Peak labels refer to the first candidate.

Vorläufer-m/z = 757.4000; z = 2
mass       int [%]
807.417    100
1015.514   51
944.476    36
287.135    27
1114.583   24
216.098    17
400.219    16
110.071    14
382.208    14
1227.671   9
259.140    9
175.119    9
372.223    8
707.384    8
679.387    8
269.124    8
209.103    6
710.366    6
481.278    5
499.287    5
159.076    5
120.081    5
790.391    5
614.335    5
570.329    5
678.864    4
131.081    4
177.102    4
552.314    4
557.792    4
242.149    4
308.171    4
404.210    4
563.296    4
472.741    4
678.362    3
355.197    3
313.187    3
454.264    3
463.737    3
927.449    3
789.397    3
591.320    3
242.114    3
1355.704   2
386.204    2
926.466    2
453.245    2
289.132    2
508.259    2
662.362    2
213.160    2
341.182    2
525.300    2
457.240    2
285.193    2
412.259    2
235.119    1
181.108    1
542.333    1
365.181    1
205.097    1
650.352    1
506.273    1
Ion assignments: 175.119: y(1) +R | 506.273: y(4) +SIM | 563.296: y(5) +G | 710.366: y(6) +F | 807.417: y(7) +P | 404.210: y(7)++ | 944.476: y(8) +H | 472.741: y(8)++ | 1015.514: y(9) +A | 508.259: y(9)++ | 1114.583: y(10) +V | 557.792: y(10)++ | 1227.671: y(11) +L | 614.335: y(11)++ | 678.362: y(13)++ +GA | 159.076: b(2) +SA | 216.098: b(3) +G | 287.135: b(4) +A | 400.219: b(5) +L | 499.287: b(6) +V | 570.329: b(7) +A | 707.384: b(8) +H | 289.132: y(2)-NH3 | 790.391: y(7)-NH3 | 926.466: y(8)-H2O | 927.449: y(8)-NH3 | 463.737: y(8)-H2O++ | 269.124: b(4)-H2O | 382.208: b(5)-H2O | 481.278: b(6)-H2O | 552.314: b(7)-H2O | 131.081: a(2) | 259.140: a(4) | 372.223: a(5) | 542.333: a(7) | 679.387: a(8) | 177.102: int FG-CO | 181.108: int AH-CO | 205.097: int FG | 209.103: int AH | 213.160: int LV | 235.119: int HP | 242.149: int GAL | 308.171: int VAH | 313.187: int AGAL | 110.071: imm H | 120.081: imm F | 678.864: y(13)++ iso1
Assignment: SAGALVAHPFGSIMR [firm]
Formula: C67H108N20O18S; Monoisotopic mass: 1512.7871 Da; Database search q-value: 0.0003; Order taken from the database: S1-A2, S12-M14

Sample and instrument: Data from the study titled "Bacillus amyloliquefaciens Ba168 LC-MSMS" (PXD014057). Species sampled: Bacillus amyloliquefaciens. Conditions of this sample: strain: Ba168 (CGMCC 6462); material: culture supernatant proteins; medium: inorganic nitrogen medium (glucose, ammonium sulfate); time: 72 h; extract: ammonium sulfate precipitate, tryptic digest. Proteolysis: trypsin. The mass spectrometer was Q Exactive.